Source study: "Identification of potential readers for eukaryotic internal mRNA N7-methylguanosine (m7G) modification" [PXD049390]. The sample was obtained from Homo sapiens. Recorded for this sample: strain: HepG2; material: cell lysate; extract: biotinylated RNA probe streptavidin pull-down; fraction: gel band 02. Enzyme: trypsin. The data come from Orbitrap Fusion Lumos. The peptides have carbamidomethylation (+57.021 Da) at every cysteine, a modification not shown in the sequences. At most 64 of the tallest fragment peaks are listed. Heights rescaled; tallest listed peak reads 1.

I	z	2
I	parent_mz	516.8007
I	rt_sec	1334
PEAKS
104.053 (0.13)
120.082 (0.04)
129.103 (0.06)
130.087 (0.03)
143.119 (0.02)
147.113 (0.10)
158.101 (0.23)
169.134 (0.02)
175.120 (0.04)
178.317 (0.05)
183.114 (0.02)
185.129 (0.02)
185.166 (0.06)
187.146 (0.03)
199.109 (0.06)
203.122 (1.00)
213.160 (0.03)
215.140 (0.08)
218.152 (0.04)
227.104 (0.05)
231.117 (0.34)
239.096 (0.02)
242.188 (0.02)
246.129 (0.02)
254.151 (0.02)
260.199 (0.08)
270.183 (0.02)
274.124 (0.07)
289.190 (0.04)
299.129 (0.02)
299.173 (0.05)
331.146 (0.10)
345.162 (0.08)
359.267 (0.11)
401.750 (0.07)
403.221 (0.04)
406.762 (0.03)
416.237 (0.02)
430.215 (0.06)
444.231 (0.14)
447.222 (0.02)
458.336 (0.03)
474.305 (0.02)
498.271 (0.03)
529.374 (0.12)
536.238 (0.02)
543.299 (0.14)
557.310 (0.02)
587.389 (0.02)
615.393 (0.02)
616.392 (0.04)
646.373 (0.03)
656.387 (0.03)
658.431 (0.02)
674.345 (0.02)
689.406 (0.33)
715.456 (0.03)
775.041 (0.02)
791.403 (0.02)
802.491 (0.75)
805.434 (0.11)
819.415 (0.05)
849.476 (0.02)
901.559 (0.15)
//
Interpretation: MVLCAVVLK
How sure: 99%
Alternative assignments: n/a
Modifications: only the fixed ones | Precursor mass error: -0.3 ppm | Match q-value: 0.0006
Annotation:
imm M	104.053
y1-18	129.103
y1-17	130.087
y1	147.113
int(VL-28)	185.166
a2	203.122
int(VL)	213.160
b2	231.117
y2-18	242.188
int(LC-28)	246.129
y2	260.199
int(AVV)	270.183
int(LC)	274.124
int(CAV)	331.146
int(LCA)	345.162
y3	359.267
y7(2+)	401.750
int(CAVV)	430.215
int(VLCA)	444.231
y4	458.336
y5	529.374
b6	674.345
y6	689.406
y7	802.491
y8	901.559